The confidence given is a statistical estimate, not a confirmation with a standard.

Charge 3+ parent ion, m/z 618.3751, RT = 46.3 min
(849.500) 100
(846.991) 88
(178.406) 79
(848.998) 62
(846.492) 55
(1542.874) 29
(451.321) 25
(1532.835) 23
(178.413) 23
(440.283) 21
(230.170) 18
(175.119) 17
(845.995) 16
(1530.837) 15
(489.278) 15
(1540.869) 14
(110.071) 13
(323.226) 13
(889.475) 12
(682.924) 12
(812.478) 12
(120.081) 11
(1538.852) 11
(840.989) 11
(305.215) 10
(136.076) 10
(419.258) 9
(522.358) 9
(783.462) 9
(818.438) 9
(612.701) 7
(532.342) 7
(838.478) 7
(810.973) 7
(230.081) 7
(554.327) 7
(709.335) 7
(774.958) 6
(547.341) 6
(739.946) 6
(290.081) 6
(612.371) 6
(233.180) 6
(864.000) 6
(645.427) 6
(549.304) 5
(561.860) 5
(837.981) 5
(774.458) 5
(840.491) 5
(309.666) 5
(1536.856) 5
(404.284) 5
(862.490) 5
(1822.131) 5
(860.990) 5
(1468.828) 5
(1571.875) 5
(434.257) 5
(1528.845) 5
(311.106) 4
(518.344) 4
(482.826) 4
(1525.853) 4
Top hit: [TMTpro]-NLK[TMTpro]ASLENSLR (probable, 90%)
Formula: C68[13C]14H143N19[15N]4O24; Monoisotopic mass: 1852.1027 Da; Error: +0.4 ppm; Bond coverage: 10 of 10; Protein: Keratin, type I cytoskeletal 18 (KRT18, P05783); Species: Homo sapiens; Observed mass: 1852.103 Da
Labelled peaks: y1 at 175.119, y4 at 489.278, y5 2+ at 309.666, y7 at 818.438, y8 at 889.475, b1 at 419.258, b2 at 532.342, b3 2+ at 482.826, b4 2+ at 518.344, b5 2+ at 561.860, b7 2+ at 682.924, b8 2+ at 739.946, b9 2+ at 783.462, b9-H2O 2+ at 774.458, prec-H2O 3+ at 612.371, prec-NH3 3+ at 612.701, whole tag at 305.215, b9-H2O 2+ iso1 at 774.958

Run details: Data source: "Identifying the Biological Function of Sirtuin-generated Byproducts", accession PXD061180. Species of origin: Homo sapiens. The sample: strain: HCT116; material: cell lysate; extract: soluble fraction after 48-58 °C heat gradient; multiplexed treatments: water control, O-acetyl-ADP-ribose, ADP-ribose, nicotinamide, NAD, AMP (1 mM each). Enzyme used for proteolysis: trypsin. MS/MS on Orbitrap Fusion Lumos, fragmentation by HCD.